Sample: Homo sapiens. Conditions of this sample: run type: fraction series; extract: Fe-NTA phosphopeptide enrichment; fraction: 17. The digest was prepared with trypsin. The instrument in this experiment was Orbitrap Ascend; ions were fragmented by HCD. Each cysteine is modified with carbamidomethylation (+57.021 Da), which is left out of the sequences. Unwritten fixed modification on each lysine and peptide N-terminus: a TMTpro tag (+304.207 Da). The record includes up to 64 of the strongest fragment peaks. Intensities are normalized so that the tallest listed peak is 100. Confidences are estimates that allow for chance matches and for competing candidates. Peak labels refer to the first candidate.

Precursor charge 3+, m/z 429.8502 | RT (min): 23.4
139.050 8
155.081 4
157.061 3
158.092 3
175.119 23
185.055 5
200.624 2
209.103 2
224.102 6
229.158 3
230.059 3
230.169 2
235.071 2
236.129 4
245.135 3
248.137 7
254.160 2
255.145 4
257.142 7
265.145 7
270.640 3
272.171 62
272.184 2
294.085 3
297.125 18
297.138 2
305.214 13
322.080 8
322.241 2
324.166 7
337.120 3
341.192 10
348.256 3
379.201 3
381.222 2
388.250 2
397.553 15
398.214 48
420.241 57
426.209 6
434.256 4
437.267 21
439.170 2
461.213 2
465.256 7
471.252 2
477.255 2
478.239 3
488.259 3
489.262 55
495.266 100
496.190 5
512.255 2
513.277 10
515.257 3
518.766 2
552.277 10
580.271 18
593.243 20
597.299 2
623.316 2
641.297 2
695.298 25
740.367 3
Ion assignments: y1 175.119 | y2 272.171 | y3 439.170 | y4 496.190 | y5 593.243 | y5++ 297.125 | b1 420.241 | b2 580.271 | b3 695.298 | y1-NH3 158.092 | y2-H2O 254.160 | y2-NH3 255.145 | y3-H3PO4 341.192 | y4-H3PO4 398.214 | y5-H3PO4 495.266 | y5-H3PO4++ 248.137 | a2 552.277 | int PG 155.081 | int PGS(+79.97) 322.080 | intact tag 305.214
First choice: DCDPGS(+79.97)PR
Conf.: firm
Also possible: none in contention
Modifications: phosphorylation on S6
Error: +0.0 ppm
Cleavages seen: 7 of 7
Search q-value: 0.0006
Protein match: Vigilin (HDLBP, Q00341)
Location: 939-946
Species: Homo sapiens
Order taken from the database: none